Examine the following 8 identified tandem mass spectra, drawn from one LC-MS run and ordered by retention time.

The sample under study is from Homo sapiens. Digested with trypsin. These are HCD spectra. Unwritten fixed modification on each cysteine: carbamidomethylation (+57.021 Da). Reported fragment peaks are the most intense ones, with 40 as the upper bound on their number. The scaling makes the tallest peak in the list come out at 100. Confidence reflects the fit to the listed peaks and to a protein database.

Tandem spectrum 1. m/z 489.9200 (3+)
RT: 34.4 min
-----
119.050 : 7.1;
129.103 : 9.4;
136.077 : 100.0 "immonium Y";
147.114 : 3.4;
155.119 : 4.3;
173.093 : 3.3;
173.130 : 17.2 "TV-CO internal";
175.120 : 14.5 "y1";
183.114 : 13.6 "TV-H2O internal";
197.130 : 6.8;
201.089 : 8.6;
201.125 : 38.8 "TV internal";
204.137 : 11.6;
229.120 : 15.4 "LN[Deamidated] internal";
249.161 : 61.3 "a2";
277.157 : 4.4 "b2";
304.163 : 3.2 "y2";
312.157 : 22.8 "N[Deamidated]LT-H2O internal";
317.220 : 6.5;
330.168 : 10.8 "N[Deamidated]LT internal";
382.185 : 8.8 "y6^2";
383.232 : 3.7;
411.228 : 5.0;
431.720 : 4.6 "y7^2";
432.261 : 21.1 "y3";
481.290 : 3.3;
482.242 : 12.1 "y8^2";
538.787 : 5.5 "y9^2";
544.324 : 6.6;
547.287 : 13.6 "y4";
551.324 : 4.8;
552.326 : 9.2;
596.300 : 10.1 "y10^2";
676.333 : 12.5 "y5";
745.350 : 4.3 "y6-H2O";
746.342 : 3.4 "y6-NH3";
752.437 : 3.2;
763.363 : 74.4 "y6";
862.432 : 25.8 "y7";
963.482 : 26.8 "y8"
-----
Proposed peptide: YLN[Deamidated]LTVSEDKER
Estimated confidence: 0.99

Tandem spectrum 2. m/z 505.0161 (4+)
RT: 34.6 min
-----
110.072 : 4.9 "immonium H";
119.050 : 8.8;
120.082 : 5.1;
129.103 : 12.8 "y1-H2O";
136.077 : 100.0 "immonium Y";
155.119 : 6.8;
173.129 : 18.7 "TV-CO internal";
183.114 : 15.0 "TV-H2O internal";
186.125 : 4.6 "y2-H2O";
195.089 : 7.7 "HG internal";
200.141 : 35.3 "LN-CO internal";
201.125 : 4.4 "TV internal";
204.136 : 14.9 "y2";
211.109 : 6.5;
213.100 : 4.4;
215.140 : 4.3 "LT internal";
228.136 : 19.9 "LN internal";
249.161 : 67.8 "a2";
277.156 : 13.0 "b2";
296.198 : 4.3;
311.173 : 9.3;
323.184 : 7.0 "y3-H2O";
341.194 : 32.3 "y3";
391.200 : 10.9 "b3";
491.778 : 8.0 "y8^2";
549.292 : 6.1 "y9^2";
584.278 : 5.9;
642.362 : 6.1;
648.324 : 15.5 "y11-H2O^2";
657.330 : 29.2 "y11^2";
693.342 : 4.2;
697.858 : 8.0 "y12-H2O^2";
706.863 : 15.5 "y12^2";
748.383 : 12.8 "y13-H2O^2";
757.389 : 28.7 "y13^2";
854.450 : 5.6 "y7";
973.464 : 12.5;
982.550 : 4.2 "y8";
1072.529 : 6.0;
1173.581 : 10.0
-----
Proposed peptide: YLNLTVSEDKERLDHGK
Estimated confidence: 0.99

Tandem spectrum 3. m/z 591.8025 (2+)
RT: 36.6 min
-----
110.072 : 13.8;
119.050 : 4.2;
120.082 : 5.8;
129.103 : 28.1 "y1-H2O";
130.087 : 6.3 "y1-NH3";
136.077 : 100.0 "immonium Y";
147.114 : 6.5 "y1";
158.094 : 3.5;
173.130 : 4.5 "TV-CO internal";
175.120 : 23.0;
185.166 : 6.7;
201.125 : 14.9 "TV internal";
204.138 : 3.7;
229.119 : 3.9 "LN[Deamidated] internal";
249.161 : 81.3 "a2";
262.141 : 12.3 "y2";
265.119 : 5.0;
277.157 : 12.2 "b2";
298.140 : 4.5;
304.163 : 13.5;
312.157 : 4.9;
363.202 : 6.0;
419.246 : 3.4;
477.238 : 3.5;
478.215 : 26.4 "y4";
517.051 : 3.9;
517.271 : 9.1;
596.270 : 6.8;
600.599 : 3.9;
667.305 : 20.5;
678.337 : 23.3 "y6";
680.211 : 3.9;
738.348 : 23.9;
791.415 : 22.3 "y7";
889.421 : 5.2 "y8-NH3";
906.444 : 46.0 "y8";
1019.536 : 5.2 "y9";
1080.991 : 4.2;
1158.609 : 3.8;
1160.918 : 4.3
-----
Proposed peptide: YLN[Deamidated]LTVSEDK
Estimated confidence: 0.99

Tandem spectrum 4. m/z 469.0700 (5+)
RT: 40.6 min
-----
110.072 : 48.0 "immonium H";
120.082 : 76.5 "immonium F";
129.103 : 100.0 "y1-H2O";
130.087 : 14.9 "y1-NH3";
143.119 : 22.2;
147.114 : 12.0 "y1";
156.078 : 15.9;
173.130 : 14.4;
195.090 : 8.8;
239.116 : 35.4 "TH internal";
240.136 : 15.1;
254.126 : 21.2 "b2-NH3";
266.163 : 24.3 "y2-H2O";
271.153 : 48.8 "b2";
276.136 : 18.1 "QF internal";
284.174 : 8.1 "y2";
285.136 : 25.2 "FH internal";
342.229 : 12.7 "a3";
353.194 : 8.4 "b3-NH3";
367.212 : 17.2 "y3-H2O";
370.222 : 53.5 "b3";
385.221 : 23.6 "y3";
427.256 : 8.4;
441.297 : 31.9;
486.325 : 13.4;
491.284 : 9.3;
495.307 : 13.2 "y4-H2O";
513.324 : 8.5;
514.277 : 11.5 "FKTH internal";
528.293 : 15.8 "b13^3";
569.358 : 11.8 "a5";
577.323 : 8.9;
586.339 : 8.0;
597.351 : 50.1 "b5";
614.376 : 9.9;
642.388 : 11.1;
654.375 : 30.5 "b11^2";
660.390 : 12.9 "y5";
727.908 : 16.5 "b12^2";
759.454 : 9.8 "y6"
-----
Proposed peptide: NRVVQKGLQFHFQVFKTHK
Estimated confidence: 0.99

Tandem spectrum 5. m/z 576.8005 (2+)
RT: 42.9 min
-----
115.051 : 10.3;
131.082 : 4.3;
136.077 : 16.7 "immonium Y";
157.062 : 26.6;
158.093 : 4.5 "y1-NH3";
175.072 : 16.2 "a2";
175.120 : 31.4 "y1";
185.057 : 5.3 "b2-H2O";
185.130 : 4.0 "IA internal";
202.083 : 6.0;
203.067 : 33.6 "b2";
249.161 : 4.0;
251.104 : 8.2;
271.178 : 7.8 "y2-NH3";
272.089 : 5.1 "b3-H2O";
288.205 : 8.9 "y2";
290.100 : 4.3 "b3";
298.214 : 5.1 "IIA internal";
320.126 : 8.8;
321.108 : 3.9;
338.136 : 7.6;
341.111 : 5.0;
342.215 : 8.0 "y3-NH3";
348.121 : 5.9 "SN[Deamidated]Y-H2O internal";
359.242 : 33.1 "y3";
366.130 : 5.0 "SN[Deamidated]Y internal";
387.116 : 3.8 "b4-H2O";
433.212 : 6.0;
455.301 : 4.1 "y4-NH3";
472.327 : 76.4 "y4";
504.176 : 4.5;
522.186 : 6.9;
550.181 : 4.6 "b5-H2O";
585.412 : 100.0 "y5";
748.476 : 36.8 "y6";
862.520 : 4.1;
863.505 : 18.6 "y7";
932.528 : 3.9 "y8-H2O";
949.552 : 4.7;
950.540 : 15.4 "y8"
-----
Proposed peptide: SDSN[Deamidated]YIIAIR
Estimated confidence: 0.99

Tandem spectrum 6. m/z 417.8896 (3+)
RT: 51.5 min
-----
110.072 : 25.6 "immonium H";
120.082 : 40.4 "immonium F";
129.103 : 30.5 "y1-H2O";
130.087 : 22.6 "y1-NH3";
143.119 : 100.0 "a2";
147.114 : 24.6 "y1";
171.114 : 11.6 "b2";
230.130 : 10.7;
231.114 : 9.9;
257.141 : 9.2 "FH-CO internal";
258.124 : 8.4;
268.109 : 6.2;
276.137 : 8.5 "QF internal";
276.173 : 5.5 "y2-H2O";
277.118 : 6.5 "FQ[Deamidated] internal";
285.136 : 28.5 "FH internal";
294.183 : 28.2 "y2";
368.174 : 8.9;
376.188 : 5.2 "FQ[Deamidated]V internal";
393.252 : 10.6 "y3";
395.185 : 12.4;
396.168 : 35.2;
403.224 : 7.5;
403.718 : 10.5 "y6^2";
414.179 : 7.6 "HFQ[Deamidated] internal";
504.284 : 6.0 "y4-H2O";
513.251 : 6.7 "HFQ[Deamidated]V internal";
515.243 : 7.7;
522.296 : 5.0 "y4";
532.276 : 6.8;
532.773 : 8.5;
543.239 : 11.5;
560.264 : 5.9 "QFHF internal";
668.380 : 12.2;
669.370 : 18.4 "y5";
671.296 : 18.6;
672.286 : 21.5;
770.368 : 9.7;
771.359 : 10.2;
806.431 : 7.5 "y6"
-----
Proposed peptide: GLQFHFQ[Deamidated]VFK
Estimated confidence: 0.95

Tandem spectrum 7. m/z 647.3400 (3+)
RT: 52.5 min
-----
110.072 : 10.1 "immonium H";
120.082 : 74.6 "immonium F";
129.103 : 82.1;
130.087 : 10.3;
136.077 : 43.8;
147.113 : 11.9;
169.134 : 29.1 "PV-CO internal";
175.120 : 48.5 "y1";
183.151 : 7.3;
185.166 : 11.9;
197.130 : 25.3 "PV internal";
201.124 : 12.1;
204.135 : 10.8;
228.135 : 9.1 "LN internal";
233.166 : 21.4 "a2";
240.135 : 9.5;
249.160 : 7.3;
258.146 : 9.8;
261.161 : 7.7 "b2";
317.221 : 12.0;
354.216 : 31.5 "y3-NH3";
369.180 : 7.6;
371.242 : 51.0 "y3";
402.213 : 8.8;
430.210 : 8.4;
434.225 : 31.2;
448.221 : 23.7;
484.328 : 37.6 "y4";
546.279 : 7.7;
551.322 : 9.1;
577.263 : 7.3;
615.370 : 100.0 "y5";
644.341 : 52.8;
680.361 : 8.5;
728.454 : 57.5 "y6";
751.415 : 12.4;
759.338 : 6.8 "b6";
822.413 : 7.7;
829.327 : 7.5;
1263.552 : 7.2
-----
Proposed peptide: FLNHSCEPNLLMIPVR
Estimated confidence: 0.90

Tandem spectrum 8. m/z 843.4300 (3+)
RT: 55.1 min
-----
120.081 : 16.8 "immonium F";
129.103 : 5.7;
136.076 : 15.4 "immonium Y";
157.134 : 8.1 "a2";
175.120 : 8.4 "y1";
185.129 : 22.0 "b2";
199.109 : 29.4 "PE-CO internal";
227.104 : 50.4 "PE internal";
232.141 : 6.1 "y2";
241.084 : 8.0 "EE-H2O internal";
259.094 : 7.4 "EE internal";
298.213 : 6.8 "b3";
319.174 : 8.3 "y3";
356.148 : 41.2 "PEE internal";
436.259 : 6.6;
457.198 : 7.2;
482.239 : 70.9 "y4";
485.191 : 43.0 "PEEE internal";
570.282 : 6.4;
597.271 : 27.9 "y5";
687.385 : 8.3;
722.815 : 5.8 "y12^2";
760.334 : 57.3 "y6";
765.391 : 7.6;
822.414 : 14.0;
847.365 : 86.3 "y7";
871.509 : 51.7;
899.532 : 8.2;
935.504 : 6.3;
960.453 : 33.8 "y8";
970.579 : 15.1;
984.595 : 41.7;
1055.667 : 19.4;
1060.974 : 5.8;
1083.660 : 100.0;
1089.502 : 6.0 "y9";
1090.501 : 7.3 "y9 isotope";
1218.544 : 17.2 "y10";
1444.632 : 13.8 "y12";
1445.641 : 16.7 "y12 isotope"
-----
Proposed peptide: LALFAAK[Acetyl]DIVPEEELSYDYSGR
Estimated confidence: 0.85
Other contenders: [Acetyl]-LALFAAKDIVPEEELSYDYSGR (0.15)
The site of the modification is ambiguous.